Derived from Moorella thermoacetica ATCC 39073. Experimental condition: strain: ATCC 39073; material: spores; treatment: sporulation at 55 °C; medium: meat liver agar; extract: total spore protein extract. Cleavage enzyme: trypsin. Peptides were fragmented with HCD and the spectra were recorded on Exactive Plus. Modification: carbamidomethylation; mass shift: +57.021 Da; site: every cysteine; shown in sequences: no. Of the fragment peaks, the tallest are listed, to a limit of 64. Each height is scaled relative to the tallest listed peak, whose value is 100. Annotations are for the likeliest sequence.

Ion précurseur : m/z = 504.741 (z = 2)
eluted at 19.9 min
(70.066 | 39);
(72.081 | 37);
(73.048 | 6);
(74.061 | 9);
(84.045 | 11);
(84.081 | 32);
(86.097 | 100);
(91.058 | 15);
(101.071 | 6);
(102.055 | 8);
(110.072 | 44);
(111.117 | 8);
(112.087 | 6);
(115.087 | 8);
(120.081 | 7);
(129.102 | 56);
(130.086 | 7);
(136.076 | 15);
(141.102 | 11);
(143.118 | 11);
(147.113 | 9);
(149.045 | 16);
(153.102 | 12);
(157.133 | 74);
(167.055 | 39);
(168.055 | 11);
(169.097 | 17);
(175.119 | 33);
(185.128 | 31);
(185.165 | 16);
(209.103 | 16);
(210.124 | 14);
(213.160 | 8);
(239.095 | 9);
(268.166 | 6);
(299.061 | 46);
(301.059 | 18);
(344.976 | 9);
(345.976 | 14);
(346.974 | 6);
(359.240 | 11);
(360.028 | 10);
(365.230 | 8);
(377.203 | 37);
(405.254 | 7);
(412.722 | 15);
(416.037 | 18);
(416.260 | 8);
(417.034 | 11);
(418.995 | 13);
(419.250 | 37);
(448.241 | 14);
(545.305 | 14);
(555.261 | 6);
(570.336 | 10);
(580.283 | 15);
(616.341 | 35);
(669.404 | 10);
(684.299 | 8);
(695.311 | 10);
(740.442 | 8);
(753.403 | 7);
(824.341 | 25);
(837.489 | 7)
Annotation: y1 +R 175.119, y4 +YQN 580.283, y5 +D 695.311, b2 +AI 185.128, a2 157.133, imm. E-H2O 84.045, imm. L/I 86.097, imm. Q 101.071, imm. E 102.055, imm. R-NH3 112.087, imm. Y 136.076
Proposed peptide: AIEDYQNR
Chance of being right: 0.99
Mods: none
Elemental formula: C42H65N13O16
Calculated monoisotopic mass: 1007.4672 Da
Explained intensity: 26%
Bond coverage: 4 of 7
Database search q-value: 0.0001
Protein: Nitrogen-fixing NifU-like protein (Moth_1651, Q2RHY6)
Position in protein: 113-120
Species: Moorella thermoacetica
Order taken from the database: A1-I2, Y5-N7